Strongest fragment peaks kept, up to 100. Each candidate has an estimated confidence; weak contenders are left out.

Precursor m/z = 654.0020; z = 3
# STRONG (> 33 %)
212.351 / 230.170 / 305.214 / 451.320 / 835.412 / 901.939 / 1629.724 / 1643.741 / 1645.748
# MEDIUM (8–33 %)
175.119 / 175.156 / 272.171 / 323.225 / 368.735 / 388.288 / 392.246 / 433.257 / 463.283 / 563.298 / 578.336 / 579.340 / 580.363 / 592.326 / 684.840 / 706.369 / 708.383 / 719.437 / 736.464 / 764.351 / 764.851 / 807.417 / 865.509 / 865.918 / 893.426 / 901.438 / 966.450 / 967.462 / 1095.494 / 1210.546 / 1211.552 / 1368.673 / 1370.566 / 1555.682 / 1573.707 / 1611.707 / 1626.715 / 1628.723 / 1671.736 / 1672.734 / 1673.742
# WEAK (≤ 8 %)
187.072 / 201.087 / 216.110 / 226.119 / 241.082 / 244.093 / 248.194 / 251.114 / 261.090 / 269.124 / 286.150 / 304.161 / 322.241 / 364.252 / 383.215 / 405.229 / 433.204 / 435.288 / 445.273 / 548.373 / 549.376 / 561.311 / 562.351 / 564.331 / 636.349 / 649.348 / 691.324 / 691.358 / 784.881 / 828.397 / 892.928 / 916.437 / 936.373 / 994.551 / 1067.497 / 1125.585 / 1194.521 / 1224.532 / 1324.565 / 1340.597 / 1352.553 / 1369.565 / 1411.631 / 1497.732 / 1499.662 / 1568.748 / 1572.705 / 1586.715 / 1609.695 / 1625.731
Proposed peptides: {"[TMTpro]-SAEGGEMEEREK[TMTpro]": "99%"}
Mods: a TMTpro tag on the N-terminus and a TMTpro tag on K12
Elemental formula: C68[13C]14H136N18[15N]4O30S
Backbone bonds with an ion: 11 of 11
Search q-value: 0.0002
Measured neutral mass: 1958.984 Da
Stretches of unproven order: none
Peak annotations:
244.093 internal-EGG
305.214 tag ion
364.252 a1
368.735 y3(2+)
392.246 b1
433.257 y4(2+)
435.288 a2
445.273 b2-H2O
451.320 y1
463.283 b2
562.351 y2-H2O
563.298 y6(2+)
564.331 a3
580.363 y2
592.326 b3
649.348 b4
684.840 y9(2+)
706.369 b5
719.437 y3-NH3
736.464 y3
784.881 y11(2+)
807.417 a6
835.412 b6
865.509 y4
966.450 b7
994.551 y5
1067.497 a8
1095.494 b8
1125.585 y6
1224.532 b9
1368.673 y9
1568.748 y11

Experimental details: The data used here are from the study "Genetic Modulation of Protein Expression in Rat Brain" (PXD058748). The analysed material came from Rattus norvegicus. Recorded for this sample: material: whole brain. Cleavage enzyme: trypsin. Peptides were fragmented with HCD and the spectra were recorded on Orbitrap Fusion.